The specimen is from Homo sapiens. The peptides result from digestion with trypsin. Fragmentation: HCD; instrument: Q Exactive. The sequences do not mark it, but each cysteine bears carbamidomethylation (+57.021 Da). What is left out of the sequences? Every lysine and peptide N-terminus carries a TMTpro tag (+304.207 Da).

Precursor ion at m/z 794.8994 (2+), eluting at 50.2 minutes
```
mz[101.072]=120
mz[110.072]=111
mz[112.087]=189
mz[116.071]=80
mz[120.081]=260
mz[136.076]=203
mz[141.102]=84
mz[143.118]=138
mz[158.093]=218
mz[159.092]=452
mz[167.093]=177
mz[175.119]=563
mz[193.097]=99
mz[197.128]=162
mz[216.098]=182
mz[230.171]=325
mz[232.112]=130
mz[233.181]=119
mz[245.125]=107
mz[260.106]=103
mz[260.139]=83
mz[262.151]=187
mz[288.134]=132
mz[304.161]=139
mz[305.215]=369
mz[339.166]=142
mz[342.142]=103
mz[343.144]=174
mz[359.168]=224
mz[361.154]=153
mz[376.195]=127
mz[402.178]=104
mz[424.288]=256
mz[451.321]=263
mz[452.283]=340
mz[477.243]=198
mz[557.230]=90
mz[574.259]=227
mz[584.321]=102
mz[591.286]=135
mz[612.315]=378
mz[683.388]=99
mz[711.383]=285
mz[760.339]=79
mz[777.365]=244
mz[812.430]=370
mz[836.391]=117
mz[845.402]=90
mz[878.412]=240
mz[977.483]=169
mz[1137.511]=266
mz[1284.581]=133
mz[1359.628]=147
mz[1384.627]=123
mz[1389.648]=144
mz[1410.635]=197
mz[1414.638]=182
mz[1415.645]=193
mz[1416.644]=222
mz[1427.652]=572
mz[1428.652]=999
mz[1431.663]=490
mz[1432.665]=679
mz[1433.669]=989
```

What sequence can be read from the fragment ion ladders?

Precursor m/z = 794.8994, charge = 2+, neutral mass = 1587.784 Da.

y fragments, read from the C-terminus, starting with one water and one proton (19.018):
y1 175.119: +156.101 = R
y2 262.151: +87.032 = S
y3 376.195: +114.044 = N
y4 477.243: +101.048 = T
y5 591.286: +114.043 = N
y6 777.365: +186.079 = W
y7 878.412: +101.047 = T
y8 977.483: +99.071 = V
y9 1137.511: +160.028 = C(+57.02)
Interval from the last y ion to the full peptide (MH+): 451.28 = F with the terminal +304.21

b-ion ladder, read starting at the N-terminus, from a single proton (1.007):
b1 452.283: +451.276 = F with the terminal +304.21
b2 612.315: +160.032 = C(+57.02)
b3 711.383: +99.068 = V
b4 812.430: +101.047 = T

So the match is FCVTWNTNSR, and its mass works out to 1587.779 Da.

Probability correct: 0.99
Assignments:
112.087	R-17 immonium
120.081	F immonium
158.093	y1-17
159.092	W immonium
175.119	y1
245.125	y2-17
262.151	y2
305.215	cleaved tag
343.144	CVT-18 internal
359.168	y3-17
361.154	CVT internal
376.195	y3
402.178	TWN internal
424.288	a1
452.283	b1
477.243	y4
574.259	y5-17
584.321	a2
591.286	y5
612.315	b2
683.388	a3
711.383	b3
760.339	y6-17
777.365	y6
812.430	b4
878.412	y7
977.483	y8
1137.511	y9